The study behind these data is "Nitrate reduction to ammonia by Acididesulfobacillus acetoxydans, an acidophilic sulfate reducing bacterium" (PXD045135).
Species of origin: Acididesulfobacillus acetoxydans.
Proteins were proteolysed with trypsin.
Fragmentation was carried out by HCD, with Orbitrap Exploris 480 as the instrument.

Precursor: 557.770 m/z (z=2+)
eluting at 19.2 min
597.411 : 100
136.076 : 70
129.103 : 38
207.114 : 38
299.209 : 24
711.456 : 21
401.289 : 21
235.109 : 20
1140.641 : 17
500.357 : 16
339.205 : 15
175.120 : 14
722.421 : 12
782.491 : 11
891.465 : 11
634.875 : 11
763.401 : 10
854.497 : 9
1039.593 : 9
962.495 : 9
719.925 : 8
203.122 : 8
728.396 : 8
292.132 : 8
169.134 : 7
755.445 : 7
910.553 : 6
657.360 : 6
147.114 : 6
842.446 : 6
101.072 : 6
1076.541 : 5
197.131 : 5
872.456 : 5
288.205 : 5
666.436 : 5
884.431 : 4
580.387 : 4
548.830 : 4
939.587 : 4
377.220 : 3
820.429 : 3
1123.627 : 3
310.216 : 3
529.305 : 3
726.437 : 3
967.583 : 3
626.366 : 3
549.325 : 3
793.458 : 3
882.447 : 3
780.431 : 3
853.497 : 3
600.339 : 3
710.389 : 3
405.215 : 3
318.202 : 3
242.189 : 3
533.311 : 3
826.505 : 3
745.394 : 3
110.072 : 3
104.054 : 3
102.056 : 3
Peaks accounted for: 104.054: immonium M; 129.103: y1-18; 147.114: y1; 203.122: a2; 377.220: y3-64; 884.431: y8
Sequence: MVDAVSAM(ox)FK - 60%
Measured neutral mass: 1113.525 Da
Probable co-eluting peptide: YAGLKTEQANPVILR (3+, m/z 558.32): 175.120: y1; 235.109: b2; 288.205: y2; 292.132: b3; 401.289: y3; 405.215: b4; 500.357: y4; 533.311: b5; 597.411: y5; 711.456: y6; 763.401: b7; 782.491: y7; 910.553: y8; 962.495: b9; 1039.593: y9; 1076.541: b10; 1140.641: y10